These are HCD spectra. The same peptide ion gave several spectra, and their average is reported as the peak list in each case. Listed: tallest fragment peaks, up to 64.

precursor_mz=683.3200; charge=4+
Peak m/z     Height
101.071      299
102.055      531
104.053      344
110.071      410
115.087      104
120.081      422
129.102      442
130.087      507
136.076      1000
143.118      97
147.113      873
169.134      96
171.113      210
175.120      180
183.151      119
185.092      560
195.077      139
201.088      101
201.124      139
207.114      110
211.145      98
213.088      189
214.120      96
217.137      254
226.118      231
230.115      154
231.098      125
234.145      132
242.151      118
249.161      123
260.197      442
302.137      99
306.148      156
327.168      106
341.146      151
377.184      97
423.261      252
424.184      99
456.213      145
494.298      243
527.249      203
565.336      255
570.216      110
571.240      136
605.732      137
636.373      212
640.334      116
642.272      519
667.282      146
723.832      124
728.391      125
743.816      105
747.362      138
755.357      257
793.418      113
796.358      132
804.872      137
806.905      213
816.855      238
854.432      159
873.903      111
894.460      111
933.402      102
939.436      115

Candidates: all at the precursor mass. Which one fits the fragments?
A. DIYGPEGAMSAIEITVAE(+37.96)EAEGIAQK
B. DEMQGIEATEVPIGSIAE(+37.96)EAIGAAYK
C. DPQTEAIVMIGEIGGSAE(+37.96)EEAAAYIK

Select C (DPQTEAIVMIGEIGGSAE(+37.96)EEAAAYIK). A count of matched b and y ions gives 1 for A, 1 for B and 16 for C.

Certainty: 99%
Peak identities:
* 101.071 = imm Q
* 102.055 = imm E
* 104.053 = imm M
* 129.102 = y1-18
* 130.087 = y1-17
* 136.076 = imm Y
* 143.118 = internal IG-28
* 147.113 = y1
* 171.113 = internal IG
* 185.092 = a2
* 195.077 = b2-18
* 201.088 = internal EA
* 213.088 = b2
* 214.120 = internal AAA
* 226.118 = internal PQ
* 230.115 = internal QT
* 231.098 = internal TE
* 260.197 = y2
* 302.137 = internal TEA
* 306.148 = internal AAY
* 327.168 = internal PQT
* 341.146 = b3
* 377.184 = internal AAAY
* 423.261 = y3
* 424.184 = b4-18
* 456.213 = internal PQTE
* 494.298 = y4
* 527.249 = internal PQTEA
* 565.336 = y5
* 571.240 = b5
* 636.373 = y6
* 640.334 = internal PQTEAI
* 642.272 = b6
* 667.282 = y13^2
* 723.832 = y14^2
* 755.357 = b7
* 816.855 = y16^2
* 854.432 = b8
* 894.460 = y8